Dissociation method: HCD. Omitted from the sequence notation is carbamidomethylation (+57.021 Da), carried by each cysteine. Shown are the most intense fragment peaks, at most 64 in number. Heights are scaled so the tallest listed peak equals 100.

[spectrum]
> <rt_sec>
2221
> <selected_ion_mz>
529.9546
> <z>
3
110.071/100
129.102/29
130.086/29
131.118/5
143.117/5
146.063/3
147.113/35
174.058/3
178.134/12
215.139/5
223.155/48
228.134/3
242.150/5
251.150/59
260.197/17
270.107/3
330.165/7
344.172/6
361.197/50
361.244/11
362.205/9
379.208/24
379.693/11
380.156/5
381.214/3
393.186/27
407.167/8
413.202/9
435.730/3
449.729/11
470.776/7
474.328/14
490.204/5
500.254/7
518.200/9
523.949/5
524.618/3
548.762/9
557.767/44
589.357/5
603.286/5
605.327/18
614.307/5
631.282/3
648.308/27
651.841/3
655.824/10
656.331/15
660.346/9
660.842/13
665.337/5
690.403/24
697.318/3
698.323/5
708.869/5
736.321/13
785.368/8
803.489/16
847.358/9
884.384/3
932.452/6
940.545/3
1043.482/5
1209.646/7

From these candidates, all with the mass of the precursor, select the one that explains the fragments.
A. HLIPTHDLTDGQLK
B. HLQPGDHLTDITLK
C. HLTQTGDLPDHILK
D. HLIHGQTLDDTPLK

B, namely HLQPGDHLTDITLK.

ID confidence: secure, 99%
Peak assignments: imm H (110.071); y1-H2O (129.102); y1-NH3 (130.086); y1 (147.113); int. LT (215.139); a2 (223.155); int. LQ (242.150); b2 (251.150); y2 (260.197); int. PGD (270.107); int. LTD (330.165); b3-H2O (361.197); y3 (361.244); b3 (379.208); b7++ (393.186); int. PGDH (407.167); b8++ (449.729); y8++ (470.776); y4 (474.328); b9++ (500.254); precursor-H2O+++ (523.949); b10-H2O++ (548.762); b10++ (557.767); y5 (589.357); y11++ (605.327); b11++ (614.307); b6-NH3 (631.282); b6 (648.308); b12-H2O++ (655.824); b12-H2O++ isotope (656.331); y12-H2O++ (660.346); y12-NH3++ (660.842); y6 (690.403); b7 (785.368); y7 (803.489); y8 (940.545); y11 (1209.646)